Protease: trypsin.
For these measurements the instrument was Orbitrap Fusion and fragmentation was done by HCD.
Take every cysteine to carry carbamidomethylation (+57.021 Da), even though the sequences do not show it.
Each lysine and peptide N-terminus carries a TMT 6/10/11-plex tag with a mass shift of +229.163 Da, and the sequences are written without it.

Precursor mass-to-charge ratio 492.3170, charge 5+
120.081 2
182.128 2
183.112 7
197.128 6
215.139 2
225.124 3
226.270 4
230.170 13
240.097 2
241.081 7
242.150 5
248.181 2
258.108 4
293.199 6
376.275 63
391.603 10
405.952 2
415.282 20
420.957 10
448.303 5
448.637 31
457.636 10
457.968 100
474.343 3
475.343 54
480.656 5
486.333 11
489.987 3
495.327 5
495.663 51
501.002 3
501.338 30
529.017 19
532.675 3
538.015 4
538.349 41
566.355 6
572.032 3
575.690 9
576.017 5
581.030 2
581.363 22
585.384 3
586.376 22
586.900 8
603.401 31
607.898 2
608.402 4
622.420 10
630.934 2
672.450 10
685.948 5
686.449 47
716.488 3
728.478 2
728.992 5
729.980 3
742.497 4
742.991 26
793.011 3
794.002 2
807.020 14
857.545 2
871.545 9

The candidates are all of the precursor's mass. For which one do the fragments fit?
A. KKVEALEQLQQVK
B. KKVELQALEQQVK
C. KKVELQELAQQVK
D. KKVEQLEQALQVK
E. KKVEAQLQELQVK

Option E. Compare the matched b and y ions: 7 for A, 7 for B, 5 for C, 8 for D and 16 for E.

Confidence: 0.99
Marked peaks:
230.170 cleaved tag
240.097 internal QE-H2O
242.150 internal QL
258.108 internal QE
376.275 y1
391.603 b4 3+
415.282 b5 3+
457.968 b6 3+
475.343 y2
495.663 b7 3+
538.349 b8 3+
581.363 b9 3+
586.376 y3-NH3
586.900 b4 2+
603.401 y3
622.420 b5 2+
686.449 b6 2+
716.488 y4
742.991 b7 2+
807.020 b8 2+
871.545 b9 2+